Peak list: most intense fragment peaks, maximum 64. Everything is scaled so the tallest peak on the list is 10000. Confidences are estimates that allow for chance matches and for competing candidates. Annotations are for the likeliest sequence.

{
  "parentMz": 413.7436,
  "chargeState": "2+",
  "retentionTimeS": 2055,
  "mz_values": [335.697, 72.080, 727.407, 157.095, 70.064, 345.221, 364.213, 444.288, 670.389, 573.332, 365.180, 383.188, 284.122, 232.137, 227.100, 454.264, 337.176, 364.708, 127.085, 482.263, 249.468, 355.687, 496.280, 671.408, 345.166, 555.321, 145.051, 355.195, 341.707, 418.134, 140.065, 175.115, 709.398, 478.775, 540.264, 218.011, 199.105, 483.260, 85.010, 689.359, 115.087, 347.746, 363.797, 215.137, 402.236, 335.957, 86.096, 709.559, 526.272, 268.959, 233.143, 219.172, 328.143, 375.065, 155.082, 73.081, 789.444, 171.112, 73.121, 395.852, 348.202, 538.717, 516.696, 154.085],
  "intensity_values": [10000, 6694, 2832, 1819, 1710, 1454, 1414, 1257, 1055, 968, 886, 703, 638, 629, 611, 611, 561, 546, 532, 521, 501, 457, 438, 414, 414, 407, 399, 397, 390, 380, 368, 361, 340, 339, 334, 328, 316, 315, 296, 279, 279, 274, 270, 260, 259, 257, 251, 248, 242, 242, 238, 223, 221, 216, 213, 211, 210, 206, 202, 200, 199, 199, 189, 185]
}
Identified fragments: 175.115 y1+, 232.137 y2+, 345.221 y3+, 444.288 y4+, 573.332 y5+, 670.389 y6+, 335.697 y6++, 727.407 y7+, 364.213 y7++, 157.095 b2+, 383.188 b4+, 482.263 b5+, 555.321 y5-H2O+, 709.398 y7-H2O+, 355.195 y7-H2O++, 355.687 y7-NH3++, 365.180 b4-H2O+, 454.264 a5+, 127.085 internal GP-CO, 155.082 internal GP, 171.112 internal LG, 199.105 internal PE-CO, 227.100 internal PE, 284.122 internal GPE, 70.064 imm. P, 72.080 imm. V, 86.096 imm. L/I
Suggested sequence: VGPEVLGR
Certainty: 99%
Elemental formula: C36H63N11O11; Protein match: Chaperonin CPN60-2 (L484_015157, W9SB24); Measured neutral mass: 825.473 Da; Residues whose order the peaks leave open: none

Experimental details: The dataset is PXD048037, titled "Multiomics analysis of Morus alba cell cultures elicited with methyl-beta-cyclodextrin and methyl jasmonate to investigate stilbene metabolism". organism=Morus alba. enzyme=trypsin. Mass spectrometer 6550 iFunnel Q-TOF LC/MS, fragmentation CID.